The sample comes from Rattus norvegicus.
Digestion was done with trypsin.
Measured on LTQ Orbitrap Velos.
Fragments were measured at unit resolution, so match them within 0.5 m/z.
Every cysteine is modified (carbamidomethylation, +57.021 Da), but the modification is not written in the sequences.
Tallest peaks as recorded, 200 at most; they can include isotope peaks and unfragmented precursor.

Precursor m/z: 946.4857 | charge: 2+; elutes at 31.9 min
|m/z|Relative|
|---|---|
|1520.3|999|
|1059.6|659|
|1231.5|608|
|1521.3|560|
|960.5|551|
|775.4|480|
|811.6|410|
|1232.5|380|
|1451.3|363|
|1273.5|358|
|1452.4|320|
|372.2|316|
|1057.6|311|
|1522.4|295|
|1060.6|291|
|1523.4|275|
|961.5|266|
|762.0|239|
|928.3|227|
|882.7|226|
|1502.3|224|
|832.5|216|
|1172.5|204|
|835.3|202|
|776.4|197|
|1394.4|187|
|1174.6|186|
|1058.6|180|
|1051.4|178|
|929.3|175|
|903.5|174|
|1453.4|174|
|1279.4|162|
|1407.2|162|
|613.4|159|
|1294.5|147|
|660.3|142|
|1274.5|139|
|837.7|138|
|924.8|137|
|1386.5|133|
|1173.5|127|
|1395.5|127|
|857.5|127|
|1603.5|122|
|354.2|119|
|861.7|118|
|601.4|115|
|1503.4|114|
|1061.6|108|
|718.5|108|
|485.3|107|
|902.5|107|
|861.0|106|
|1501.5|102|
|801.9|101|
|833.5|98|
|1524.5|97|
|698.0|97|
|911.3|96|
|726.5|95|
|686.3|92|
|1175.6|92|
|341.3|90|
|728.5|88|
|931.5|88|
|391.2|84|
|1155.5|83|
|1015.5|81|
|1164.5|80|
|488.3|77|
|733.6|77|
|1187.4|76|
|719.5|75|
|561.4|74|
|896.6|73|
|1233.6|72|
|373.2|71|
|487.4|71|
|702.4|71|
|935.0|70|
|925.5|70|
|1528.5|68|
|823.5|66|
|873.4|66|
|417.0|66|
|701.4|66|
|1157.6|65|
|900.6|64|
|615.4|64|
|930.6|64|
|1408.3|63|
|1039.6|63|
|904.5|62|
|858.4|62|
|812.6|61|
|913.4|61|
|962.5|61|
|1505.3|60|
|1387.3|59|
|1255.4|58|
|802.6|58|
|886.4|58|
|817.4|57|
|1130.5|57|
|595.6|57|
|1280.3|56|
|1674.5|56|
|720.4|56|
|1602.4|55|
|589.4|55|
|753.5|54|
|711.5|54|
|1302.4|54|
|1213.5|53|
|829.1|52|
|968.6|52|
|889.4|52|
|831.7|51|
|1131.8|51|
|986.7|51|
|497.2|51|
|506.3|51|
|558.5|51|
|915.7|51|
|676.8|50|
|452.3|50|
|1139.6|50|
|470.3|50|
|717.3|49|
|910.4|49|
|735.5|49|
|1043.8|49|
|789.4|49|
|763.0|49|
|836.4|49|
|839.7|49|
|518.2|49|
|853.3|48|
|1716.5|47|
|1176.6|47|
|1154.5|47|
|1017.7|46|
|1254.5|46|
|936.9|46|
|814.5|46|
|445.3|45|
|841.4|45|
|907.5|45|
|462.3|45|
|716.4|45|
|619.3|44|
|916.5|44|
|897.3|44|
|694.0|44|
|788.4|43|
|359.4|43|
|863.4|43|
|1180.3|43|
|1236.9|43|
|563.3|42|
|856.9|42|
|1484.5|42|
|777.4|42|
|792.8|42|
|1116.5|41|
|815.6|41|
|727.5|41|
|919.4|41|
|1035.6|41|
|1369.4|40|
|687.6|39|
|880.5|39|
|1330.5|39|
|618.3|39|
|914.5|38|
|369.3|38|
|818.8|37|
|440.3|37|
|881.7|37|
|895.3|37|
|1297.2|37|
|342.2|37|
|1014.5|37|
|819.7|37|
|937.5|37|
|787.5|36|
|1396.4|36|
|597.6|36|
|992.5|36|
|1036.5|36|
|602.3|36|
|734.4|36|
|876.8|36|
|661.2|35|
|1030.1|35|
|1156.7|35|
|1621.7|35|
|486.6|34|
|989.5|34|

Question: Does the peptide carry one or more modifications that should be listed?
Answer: The answer is no.

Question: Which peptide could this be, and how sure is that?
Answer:
1) AFATDITDAEEDKIPKK, 99%

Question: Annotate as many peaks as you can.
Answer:
m/z 372.2: y3+
m/z 485.3: y4+
m/z 613.4: y5+
m/z 728.5: y6+
m/z 857.5: y7+
m/z 1057.6: y9+
m/z 1172.5: y10+
m/z 1273.5: y11+
m/z 1386.5: y12+
m/z 1501.5: y13+
m/z 801.9: y14++
m/z 837.7: y15++
m/z 391.2: b4+
m/z 619.3: b6+
m/z 835.3: b8+
m/z 1164.5: b11+
m/z 1279.4: b12+
m/z 354.2: y3-H2O+
m/z 1154.5: y10-H2O+
m/z 1155.5: y10-NH3+
m/z 601.4: b6-H2O+
m/z 702.4: b7-H2O+
m/z 817.4: b8-H2O+
m/z 602.3: b6-H2O+ M+1
m/z 836.4: b8+ M+1
m/z 858.4: y7+ M+1
m/z 1058.6: y9+ M+1
m/z 1156.7: y10-NH3+ M+1
m/z 1173.5: y10+ M+1
m/z 1274.5: y11+ M+1
m/z 1280.3: b12+ M+1
m/z 1387.3: y12+ M+1

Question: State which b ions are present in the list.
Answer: b4, b6, b8, b11 and b12.

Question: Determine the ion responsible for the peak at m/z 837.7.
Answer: m/z 837.7 is due to y15++, that is, the last 15 residues (ATDITDAEEDKIPKK), charge 2+.

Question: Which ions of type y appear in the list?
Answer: y3, y4, y5, y6, y7, y9, y10, y11, y12, y13, y14 and y15.